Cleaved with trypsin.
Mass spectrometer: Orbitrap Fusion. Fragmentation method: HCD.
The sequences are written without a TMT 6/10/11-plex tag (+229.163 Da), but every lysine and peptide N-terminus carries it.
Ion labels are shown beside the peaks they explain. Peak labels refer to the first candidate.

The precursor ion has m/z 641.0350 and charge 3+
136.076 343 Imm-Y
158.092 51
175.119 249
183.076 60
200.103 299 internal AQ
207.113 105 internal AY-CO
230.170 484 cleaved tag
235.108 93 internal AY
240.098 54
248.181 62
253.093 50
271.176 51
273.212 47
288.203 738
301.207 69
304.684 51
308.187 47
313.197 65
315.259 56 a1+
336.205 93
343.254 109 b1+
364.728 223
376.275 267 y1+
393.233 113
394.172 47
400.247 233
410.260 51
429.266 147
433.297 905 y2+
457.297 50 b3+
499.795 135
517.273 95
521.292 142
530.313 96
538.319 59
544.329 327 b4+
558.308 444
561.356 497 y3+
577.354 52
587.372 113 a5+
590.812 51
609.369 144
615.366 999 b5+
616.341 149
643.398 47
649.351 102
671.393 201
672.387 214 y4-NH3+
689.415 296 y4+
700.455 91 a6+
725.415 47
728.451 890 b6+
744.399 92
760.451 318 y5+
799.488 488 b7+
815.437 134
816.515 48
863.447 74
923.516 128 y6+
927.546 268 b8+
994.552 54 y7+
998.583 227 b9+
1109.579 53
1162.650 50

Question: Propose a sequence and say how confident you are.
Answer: LGGSALAQAYAQQGK
How sure: 99%
Runners-up: n/a

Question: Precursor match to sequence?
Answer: Calculated m/z 641.0351 implies an error of -0.1 ppm.

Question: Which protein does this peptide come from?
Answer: Phosphoribosylformylglycinamidine synthase (Pfas, P35421), residues 872 to 886.

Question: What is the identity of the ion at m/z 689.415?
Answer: For m/z 689.415, the assignment is y4+: the last 4 residues (QQGK), charge 1+.

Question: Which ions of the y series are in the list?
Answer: y1, y2, y3, y4, y5, y6 and y7.